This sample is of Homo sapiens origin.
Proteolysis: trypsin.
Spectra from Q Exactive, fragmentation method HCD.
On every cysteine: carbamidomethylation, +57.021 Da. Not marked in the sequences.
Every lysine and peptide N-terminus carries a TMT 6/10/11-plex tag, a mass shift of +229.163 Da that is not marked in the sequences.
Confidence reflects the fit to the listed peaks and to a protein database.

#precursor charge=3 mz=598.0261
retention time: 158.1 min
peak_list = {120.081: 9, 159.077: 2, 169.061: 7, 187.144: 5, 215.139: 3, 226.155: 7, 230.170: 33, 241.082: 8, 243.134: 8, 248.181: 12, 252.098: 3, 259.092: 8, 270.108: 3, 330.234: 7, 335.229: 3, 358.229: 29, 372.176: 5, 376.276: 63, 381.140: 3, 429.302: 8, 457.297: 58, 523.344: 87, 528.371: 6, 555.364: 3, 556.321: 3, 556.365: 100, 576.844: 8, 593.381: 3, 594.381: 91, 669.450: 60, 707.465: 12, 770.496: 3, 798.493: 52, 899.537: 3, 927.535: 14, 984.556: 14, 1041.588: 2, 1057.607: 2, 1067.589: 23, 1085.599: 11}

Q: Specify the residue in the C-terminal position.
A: Lysine (K).

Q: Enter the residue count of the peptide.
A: Number of residues: 12.

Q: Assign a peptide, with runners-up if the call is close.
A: QVVLEEGTIAFK (99%)

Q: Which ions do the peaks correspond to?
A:
* 120.081 = imm(F)
* 159.077 = internal GT
* 187.144 = internal TI-CO
* 215.139 = internal TI
* 230.170 = whole tag
* 241.082 = internal EE-H2O
* 243.134 = internal LE
* 259.092 = internal EE
* 330.234 = a1+
* 358.229 = b1+
* 372.176 = internal LEE
* 376.276 = y1+
* 429.302 = a2+
* 457.297 = b2+
* 523.344 = y2+
* 528.371 = a3+
* 556.365 = b3+
* 594.381 = y3+
* 669.450 = b4+
* 707.465 = y4+
* 770.496 = a5+
* 798.493 = b5+
* 899.537 = a6+
* 927.535 = b6+
* 984.556 = b7+
* 1057.607 = a8+
* 1067.589 = b8-H2O+
* 1085.599 = b8+

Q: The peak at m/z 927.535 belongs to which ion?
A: mz=927.535; ion=b6+; description=the first 6 residues (QVVLEE), charge 1+

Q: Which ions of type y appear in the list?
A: y1, y2, y3 and y4.